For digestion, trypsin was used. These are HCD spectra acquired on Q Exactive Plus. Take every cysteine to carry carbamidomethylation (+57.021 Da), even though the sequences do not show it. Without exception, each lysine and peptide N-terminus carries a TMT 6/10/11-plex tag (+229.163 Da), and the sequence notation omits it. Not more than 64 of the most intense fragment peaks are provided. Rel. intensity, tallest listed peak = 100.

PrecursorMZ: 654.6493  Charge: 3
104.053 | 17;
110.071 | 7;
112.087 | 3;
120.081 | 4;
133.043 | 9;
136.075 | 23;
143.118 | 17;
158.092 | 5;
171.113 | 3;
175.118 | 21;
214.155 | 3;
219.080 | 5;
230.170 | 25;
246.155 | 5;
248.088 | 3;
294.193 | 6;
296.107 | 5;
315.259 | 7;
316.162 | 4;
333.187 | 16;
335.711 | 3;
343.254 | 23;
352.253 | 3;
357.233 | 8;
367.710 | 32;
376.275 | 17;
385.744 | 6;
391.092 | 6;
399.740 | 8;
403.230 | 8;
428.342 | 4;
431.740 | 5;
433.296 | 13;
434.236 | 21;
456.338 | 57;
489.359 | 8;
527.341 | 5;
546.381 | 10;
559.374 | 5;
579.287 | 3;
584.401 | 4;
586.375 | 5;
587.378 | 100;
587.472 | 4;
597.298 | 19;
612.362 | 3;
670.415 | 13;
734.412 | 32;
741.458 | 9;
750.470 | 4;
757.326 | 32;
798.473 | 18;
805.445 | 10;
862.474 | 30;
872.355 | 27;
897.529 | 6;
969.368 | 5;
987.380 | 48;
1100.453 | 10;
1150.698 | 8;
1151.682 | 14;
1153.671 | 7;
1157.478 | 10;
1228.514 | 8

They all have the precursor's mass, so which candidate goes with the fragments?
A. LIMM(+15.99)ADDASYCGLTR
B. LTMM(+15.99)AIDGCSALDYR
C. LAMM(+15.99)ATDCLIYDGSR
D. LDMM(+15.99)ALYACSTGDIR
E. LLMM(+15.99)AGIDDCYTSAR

E fits best. b and y ions matched: 8 for A, 2 for B, 2 for C, 3 for D and 17 for E.

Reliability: 99%
Peak identities: 587.378 -> b3, 456.338 -> b2, 987.380 -> y8, 757.326 -> y6, 734.412 -> b4, 862.474 -> b6, 872.355 -> y7, 230.170 -> intact tag, 343.254 -> b1, 136.075 -> imm. Y, 434.236 -> y4, 175.118 -> y1, 597.298 -> y5, 798.473 -> b6-CH4SO, 143.118 -> int GI-CO, 104.053 -> imm. M, 333.187 -> y3, 670.415 -> b4-CH4SO, 805.445 -> b5, 1100.453 -> y9, 1157.478 -> y10, 133.043 -> imm. C(cam), 1228.514 -> y11, 315.259 -> a1, 391.092 -> int DDC, 969.368 -> y8-H2O, 158.092 -> y1-NH3, 246.155 -> y2, 219.080 -> int M(+15.99)A, 316.162 -> y3-NH3, 428.342 -> a2, 171.113 -> int GI, 112.087 -> imm. R-NH3, 579.287 -> y5-H2O